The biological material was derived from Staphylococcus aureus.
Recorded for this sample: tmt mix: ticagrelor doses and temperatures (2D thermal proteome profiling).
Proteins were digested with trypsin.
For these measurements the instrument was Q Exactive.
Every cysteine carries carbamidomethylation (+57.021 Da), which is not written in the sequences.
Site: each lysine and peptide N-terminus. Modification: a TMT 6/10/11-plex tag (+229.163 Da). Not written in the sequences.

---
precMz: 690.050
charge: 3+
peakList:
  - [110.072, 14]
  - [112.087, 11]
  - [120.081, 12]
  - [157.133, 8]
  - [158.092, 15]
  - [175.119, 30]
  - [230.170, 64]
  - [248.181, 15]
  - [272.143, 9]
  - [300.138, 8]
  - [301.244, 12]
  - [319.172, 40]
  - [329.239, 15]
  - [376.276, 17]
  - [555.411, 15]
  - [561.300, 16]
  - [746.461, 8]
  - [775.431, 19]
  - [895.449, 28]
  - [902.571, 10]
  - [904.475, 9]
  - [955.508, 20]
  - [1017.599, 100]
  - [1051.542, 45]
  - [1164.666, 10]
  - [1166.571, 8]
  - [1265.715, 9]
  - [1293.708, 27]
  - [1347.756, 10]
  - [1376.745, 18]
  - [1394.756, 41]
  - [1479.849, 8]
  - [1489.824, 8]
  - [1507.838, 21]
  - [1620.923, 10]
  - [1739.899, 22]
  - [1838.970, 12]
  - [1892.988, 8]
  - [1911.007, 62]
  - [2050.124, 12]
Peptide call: VSKEDFETILESGR [0.99]
Molecular formula: C85[13C]8H152N20[15N]2O30 | Theoretical neutral mass: 2067.1254 Da | Neutral mass: 2067.128 Da
Marked peaks: imm(R-NH3) at 112.09, imm(F) at 120.08, y1-NH3 at 158.09, y1 at 175.12, tag ion at 230.17, a1 at 301.24, y3 at 319.17, b1 at 329.24, y5 at 561.30, y7 at 775.43, b4 at 902.57, y8 at 904.48, b5 at 1017.60, y9 at 1051.54, b6 at 1164.67, y10 at 1166.57, a7 at 1265.72, b7 at 1293.71, b8-H2O at 1376.75, b8 at 1394.76, a9 at 1479.85, b9-H2O at 1489.82, b9 at 1507.84, b10 at 1620.92, y13 at 1739.90